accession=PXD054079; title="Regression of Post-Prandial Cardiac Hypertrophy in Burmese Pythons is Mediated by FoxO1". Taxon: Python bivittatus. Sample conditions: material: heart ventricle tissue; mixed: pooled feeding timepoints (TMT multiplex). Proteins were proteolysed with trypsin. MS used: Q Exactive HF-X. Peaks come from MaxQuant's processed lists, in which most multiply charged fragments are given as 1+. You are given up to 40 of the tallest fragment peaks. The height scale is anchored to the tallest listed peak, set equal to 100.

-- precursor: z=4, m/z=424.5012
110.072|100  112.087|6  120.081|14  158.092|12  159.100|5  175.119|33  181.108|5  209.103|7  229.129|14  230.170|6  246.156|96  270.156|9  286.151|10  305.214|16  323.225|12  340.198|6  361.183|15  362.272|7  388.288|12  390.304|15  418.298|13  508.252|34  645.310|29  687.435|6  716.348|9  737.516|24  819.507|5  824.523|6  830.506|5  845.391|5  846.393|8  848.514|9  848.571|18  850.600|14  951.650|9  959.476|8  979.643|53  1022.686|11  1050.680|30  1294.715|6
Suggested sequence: (tmtpro)-K(tmtpro)IEAHFDAR
ID confidence: 0.99
Other contenders: none found
Calculated mass: 1693.9761 Da
Share of listed intensity explained: 76%
Organism: Python bivittatus
Observed mass: 1693.976 Da
Residues the ladder does not order: none
Peak labels: 175.119 (y1) | 246.156 (y2) | 361.183 (y3) | 508.252 (y4) | 645.310 (y5) | 716.348 (y6) | 845.391 (y7) | 737.516 (b1) | 850.600 (b2) | 979.643 (b3) | 1050.680 (b4) | 158.092 (y1-NH3) | 229.129 (y2-NH3) | 951.650 (a3) | 1022.686 (a4) | 181.108 (internal AH-CO) | 209.103 (internal AH) | 110.072 (immonium H) | 112.087 (immonium R-NH3) | 120.081 (immonium F) | 305.214 (cleaved tag)